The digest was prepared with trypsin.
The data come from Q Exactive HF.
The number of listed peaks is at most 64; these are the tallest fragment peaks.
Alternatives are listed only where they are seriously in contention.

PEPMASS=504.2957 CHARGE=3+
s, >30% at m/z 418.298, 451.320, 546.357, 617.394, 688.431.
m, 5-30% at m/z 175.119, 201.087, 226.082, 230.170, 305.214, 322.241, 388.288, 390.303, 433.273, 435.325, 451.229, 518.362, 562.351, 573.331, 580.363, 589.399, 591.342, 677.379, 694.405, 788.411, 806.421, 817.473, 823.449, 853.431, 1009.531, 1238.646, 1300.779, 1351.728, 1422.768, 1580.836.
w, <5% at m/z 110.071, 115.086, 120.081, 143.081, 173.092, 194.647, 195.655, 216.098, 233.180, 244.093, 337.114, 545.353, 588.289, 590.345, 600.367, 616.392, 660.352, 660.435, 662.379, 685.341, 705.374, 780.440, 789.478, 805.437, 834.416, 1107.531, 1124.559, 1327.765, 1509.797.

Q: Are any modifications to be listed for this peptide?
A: Yes, as follows: a TMTpro tag on the N-terminus and a TMTpro tag on K8.

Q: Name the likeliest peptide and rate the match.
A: [TMTpro]-LQAAENEK[TMTpro]
Assignment confidence: 99%
Alternative assignments: none in contention

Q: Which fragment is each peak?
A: 115.086: internal AA-CO, 143.081: internal AA, 173.092: internal AE-CO, 201.087: internal AE, 216.098: internal EN-CO, 226.082: internal EN-H2O, 244.093: internal EN, 305.214: cleaved tag, 390.303: a1, 418.298: b1, 451.320: y1, 518.362: a2, 546.357: b2, 562.351: y2-H2O, 580.363: y2, 589.399: a3, 600.367: b3-NH3, 617.394: b3, 660.435: a4, 677.379: y3-NH3, 688.431: b4, 694.405: y3, 789.478: a5, 805.437: y4-H2O, 806.421: y4-NH3, 817.473: b5, 823.449: y4

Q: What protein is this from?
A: Neurabin-1 (Ppp1r9a, O35867), residues 702 to 709.